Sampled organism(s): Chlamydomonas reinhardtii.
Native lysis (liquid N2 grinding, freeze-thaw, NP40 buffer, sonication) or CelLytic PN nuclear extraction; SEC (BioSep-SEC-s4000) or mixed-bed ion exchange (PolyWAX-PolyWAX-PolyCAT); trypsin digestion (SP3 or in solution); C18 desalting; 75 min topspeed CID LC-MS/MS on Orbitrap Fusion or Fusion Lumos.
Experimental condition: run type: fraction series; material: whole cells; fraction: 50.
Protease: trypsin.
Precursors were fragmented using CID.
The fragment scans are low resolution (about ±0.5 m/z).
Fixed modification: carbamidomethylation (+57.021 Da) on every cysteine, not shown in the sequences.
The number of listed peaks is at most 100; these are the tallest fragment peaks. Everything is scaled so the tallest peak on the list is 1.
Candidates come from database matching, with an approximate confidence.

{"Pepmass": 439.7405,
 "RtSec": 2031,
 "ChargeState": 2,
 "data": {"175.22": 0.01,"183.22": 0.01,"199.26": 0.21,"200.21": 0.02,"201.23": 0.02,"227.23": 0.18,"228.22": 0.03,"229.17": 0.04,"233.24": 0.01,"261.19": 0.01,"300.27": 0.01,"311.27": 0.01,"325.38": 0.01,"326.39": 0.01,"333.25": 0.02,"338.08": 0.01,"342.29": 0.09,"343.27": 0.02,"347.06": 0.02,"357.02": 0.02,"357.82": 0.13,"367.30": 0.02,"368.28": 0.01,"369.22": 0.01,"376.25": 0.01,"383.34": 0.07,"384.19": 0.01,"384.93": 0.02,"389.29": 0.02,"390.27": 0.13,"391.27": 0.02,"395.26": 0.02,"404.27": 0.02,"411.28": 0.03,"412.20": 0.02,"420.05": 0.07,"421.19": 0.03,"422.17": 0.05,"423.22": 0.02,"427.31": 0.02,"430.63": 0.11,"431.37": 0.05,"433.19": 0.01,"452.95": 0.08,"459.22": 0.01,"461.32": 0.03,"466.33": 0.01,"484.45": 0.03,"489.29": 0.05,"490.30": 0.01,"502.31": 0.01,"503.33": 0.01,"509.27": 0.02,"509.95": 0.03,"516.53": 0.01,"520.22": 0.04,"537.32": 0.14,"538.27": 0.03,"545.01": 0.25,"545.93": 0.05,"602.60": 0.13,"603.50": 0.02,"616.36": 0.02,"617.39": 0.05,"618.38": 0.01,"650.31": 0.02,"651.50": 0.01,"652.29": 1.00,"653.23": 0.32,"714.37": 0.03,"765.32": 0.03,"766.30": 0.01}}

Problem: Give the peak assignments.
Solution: {"390.27": "y4", "537.32": "y5 +F", "652.29": "y6 +D", "765.32": "y7 +I", "383.34": "y7^2+", "227.23": "b2 +LI", "342.29": "b3 +D", "489.29": "b4 +F", "229.17": "y2-NH3", "520.22": "y5-NH3", "199.26": "a2", "461.32": "a4", "430.63": "precursor-H2O^2+", "391.27": "y4 isotope", "490.30": "b4 isotope", "538.27": "y5 isotope", "653.23": "y6 isotope", "766.30": "y7 isotope"}

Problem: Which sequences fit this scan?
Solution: LIDFGSAR
Assignment confidence: high

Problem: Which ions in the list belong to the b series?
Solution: b2, b3 and b4.

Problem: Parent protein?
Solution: non-specific serine/threonine protein kinase (CHLRE_11g467568v5, A0A2K3D7A2), residues 167 to 174.